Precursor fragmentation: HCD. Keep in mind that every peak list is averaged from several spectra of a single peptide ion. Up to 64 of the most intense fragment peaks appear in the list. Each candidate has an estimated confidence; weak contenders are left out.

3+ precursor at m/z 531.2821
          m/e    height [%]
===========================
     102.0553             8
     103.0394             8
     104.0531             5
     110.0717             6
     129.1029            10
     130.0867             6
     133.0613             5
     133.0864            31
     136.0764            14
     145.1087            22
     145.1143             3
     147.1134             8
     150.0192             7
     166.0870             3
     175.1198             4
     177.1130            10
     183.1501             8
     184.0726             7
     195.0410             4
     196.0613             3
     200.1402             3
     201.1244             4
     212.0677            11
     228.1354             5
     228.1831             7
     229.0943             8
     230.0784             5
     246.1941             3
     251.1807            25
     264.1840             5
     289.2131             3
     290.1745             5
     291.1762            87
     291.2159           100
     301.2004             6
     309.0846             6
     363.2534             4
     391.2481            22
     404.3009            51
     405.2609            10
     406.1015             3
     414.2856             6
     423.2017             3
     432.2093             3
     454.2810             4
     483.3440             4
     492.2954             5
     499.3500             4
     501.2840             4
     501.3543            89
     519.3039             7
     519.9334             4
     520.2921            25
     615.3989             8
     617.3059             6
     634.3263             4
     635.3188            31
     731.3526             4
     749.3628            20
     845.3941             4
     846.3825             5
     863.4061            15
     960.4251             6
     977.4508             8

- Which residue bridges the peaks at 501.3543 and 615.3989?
  gap=114.0446; residue=asparagine (N); residue mass=114.0429

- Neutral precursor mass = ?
  The calculation (m/z − 1.00728) × 3 returns 1590.824 Da.

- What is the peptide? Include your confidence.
  [+144.1021]-FVEDNNNNPLK[+144.1021]
Confidence in the match: 99%

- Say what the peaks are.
  291.22 = y1, 501.35 = y3, 404.30 = y2, 635.32 = b4, 520.29 = b3, 251.18 = y3 2+, 391.25 = b2, 145.11 = whole tag, 749.36 = b5, 863.41 = b6, 615.40 = y4, 977.45 = b7, 229.09 = internal NN, 102.06 = imm. E, 617.31 = b4-H2O, 960.43 = b7-NH3, 230.08 = internal DN, 264.18 = a1, 492.30 = a3, 846.38 = b6-NH3, 845.39 = b6-H2O, 363.25 = a2, 731.35 = b5-H2O, 483.34 = y3-H2O